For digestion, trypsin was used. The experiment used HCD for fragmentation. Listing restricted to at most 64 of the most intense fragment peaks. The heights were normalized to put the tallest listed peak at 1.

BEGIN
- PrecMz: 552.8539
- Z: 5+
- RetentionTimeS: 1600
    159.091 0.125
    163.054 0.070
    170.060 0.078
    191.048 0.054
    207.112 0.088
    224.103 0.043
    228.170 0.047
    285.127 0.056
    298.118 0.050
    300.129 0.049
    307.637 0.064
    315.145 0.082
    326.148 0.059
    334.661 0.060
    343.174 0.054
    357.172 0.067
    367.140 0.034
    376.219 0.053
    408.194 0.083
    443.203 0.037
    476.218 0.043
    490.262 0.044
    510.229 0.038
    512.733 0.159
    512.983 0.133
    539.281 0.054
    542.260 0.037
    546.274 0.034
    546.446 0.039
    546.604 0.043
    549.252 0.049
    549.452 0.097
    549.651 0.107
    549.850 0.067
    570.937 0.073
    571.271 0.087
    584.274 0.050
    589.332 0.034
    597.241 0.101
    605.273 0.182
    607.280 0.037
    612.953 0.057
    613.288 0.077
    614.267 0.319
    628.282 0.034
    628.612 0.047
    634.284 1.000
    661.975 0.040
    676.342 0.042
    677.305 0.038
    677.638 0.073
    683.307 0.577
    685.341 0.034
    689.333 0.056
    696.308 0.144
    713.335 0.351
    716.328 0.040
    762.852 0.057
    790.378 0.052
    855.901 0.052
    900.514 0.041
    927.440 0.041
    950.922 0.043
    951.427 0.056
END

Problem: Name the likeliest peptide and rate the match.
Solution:
1) WQQGNVFSCSVM(+15.99)HEALHNHYTQK: firm

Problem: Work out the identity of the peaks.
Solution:
159.091,imm W
163.054,int(SC-CO)
191.048,int(SC)
298.118,b(2)-NH3
300.129,int(QGN)
315.145,b(2)
376.219,y(3)
443.203,b(3)
539.281,y(4)
549.252,prec-H2O^5
549.452,prec-NH3^5
549.651,prec-NH3^5 iso1
549.850,prec-NH3^5 iso2
570.937,y(14)+++
571.271,y(14)+++ iso1
597.241,b(5)-NH3
605.273,y(15)+++
614.267,b(5)
634.284,y(16)+++
676.342,y(5)
683.307,y(17)+++
685.341,a(6)
689.333,y(11)++
696.308,b(6)-NH3
713.335,b(6)
716.328,y(18)+++
762.852,y(12)++
790.378,y(6)
855.901,y(14)++
927.440,y(7)
950.922,y(16)++
951.427,y(16)++ iso1

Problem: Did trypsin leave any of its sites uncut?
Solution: No missed sites.

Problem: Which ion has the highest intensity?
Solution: Identity of m/z 634.284: y(16)+++ - the last 16 residues (SCSVMHEALHNHYTQK), charge 3+.

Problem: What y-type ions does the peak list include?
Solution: y3, y4, y5, y6, y7, y11, y12, y14, y15, y16, y17 and y18.